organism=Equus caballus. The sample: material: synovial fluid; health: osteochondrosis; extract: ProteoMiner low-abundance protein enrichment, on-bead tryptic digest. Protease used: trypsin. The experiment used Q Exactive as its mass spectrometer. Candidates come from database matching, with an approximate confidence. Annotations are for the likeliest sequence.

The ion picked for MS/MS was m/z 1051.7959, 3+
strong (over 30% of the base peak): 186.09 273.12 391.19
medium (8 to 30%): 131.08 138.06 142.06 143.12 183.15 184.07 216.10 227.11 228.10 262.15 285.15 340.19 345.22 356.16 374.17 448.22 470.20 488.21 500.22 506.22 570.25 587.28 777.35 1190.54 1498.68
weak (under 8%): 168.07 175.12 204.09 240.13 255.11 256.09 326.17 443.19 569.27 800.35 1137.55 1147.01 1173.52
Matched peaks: 391.19 -> y3 +SRE, 506.22 -> y4 +D, 777.35 -> y6 +RD, 1190.54 -> y10, 1147.01 -> y19^2, 273.12 -> b2 +(+57.02)-TN, 374.17 -> b3 +T, 488.21 -> b4 +N, 587.28 -> b5 +V, 1173.52 -> y10-17, 1498.68 -> y13-17, 255.11 -> b2-18, 256.09 -> b2-17, 356.16 -> b3-18, 470.20 -> b4-18, 569.27 -> b5-18, 570.25 -> b5-17, 131.08 -> a1, 216.10 -> int NT, 326.17 -> int PLD, 340.19 -> int PIE, 500.22 -> int C(+57.02)PIE
Suggested sequence: (+57.02)-TNTNVNC(+57.02)PIEC(+57.02)FMPLDVQADRDDSRE
Posterior probability: 0.40
Other possibilities: -
Precursor neutral mass: 3152.366 Da